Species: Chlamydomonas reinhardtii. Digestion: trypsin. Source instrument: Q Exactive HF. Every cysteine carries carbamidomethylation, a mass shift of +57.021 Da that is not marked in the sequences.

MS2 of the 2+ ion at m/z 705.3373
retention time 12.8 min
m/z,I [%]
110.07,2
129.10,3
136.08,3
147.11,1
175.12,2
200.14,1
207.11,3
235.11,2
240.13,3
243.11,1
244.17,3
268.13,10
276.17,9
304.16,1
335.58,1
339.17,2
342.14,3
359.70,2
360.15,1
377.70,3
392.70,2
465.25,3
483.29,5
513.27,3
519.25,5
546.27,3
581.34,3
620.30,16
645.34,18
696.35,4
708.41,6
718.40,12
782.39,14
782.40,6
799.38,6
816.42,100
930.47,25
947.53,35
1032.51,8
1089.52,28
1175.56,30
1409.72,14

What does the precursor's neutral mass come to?
1408.660 Da, i.e. (m/z − 1.00728) × 2.

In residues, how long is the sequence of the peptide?
It contains 14 residues.

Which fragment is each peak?
175.12  y(1) +R
276.17  y(2) +T
519.25  y(5) +GAD
620.30  y(6) +T
816.42  y(8) +PV
930.47  y(9) +N
1175.56  y(12) +SGT
235.11  b(2) +YA
207.11  a(2)
360.15  internal SGTN
136.08  imm(Y)

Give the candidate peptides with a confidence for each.
YASGTNPVTGADTR
Conf.: very high, 99%
Probably mixed in: M(ox)REIVHIQGGQCGNQIGAK/3 at m/z 704.69, with y(1) 147.11, b(4) 546.27, b(5) 645.34, b(6) 782.40, y(11) 1089.52